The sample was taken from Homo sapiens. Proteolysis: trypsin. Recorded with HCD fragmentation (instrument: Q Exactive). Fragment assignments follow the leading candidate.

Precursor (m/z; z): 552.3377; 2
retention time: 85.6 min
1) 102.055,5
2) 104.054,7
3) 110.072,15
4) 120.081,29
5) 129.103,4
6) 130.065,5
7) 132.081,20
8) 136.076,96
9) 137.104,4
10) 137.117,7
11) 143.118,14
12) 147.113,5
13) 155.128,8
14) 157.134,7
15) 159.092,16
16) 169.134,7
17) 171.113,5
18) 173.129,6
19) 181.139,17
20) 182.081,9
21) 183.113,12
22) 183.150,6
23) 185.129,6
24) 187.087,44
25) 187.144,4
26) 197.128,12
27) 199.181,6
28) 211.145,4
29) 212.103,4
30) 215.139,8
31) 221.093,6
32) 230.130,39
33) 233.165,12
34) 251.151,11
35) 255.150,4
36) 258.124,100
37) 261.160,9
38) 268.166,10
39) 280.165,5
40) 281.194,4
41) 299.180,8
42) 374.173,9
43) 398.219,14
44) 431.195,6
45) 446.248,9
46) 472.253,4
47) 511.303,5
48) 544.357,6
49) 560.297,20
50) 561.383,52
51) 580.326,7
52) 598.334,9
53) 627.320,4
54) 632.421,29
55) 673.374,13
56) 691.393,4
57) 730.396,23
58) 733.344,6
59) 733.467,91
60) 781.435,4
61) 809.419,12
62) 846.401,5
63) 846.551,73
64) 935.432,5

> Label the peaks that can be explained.
- y1 +R[Label:13C(6)], 181.139
- y5, 561.383
- y5^2+, 281.194
- y6 +A, 632.421
- y7 +T, 733.467
- y8 +I, 846.551
- b2 +AW, 258.124
- b4 +IT, 472.253
- y5-NH3, 544.357
- a2, 230.130
- internal VA-CO, 143.118
- internal AL-CO, 157.134
- internal PV-CO, 169.134
- internal VA, 171.113
- internal AL, 185.129
- internal IT-CO, 187.144
- internal PV, 197.128
- internal IT, 215.139
- internal APV, 268.166
- Imm-W, 159.092

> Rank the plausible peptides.
AWITAPVALR[Label:13C(6)]
Conf.: very strong

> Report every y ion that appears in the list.
y1, y5, y6, y7 and y8.

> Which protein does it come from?
Desmoglein-2 (DSG2, Q14126), residues 50 to 59.